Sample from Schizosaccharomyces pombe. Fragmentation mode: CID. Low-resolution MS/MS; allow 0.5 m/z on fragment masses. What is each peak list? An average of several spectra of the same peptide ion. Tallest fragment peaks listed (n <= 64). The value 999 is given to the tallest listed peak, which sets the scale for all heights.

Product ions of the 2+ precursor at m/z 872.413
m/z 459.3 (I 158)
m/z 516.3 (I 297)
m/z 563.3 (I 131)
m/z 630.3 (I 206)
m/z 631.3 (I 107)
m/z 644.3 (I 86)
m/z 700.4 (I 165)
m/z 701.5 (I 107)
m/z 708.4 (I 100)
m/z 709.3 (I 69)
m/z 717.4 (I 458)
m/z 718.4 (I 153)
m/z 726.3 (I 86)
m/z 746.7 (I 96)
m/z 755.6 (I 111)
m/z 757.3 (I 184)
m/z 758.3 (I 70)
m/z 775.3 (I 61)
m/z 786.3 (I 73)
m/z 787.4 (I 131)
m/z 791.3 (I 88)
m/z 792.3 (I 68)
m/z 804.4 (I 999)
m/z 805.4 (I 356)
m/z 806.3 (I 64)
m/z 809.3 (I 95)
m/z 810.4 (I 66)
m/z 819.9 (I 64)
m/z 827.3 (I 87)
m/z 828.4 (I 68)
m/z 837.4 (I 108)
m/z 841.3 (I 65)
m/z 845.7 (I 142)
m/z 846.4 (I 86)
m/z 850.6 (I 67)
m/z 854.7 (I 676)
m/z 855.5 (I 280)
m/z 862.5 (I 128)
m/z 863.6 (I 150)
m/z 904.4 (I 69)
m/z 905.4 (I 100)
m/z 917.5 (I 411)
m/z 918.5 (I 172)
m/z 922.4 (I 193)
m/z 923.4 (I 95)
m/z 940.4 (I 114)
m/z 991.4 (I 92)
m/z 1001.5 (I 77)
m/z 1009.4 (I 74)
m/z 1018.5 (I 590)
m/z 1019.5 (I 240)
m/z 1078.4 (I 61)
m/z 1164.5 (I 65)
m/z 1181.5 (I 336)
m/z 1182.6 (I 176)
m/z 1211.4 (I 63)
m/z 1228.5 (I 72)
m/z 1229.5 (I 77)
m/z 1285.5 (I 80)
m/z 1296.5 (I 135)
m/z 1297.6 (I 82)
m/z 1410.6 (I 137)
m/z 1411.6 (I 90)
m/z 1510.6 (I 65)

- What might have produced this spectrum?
  FSVNDYTLSSNGPQSK
Conf.: 99%

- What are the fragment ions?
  [(459.3, "y4"), (516.3, "y5"), (563.3, "b5"), (630.3, "y6"), (631.3, "y6 isotope"), (700.4, "y7-NH3"), (708.4, "b6-H2O"), (717.4, "y7"), (718.4, "y7 isotope"), (726.3, "b6"), (755.6, "y14 2+"), (786.3, "y8-H2O"), (787.4, "y8-NH3"), (804.4, "y8"), (805.4, "y8 isotope"), (809.3, "b7-H2O"), (827.3, "b7"), (863.6, "precursor-H2O 2+"), (917.5, "y9"), (918.5, "y9 isotope"), (922.4, "b8-H2O"), (940.4, "b8"), (1001.5, "y10-NH3"), (1009.4, "b9-H2O"), (1018.5, "y10"), (1019.5, "y10 isotope"), (1164.5, "y11-NH3"), (1181.5, "y11"), (1182.6, "y11 isotope"), (1211.4, "b11-NH3"), (1228.5, "b11"), (1285.5, "b12"), (1296.5, "y12"), (1297.6, "y12 isotope"), (1410.6, "y13"), (1411.6, "y13 isotope"), (1510.6, "b14")]

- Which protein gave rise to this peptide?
  2-isopropylmalate synthase (leu3, O59736), residues 464 to 479.

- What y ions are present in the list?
  y4, y5, y6, y7, y8, y9, y10, y11, y12, y13 and y14.

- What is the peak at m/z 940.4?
  The ion at m/z 940.4 is b8, corresponding to the first 8 residues (FSVNDYTL), charge 1+.

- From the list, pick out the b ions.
  b5, b6, b7, b8, b11, b12 and b14.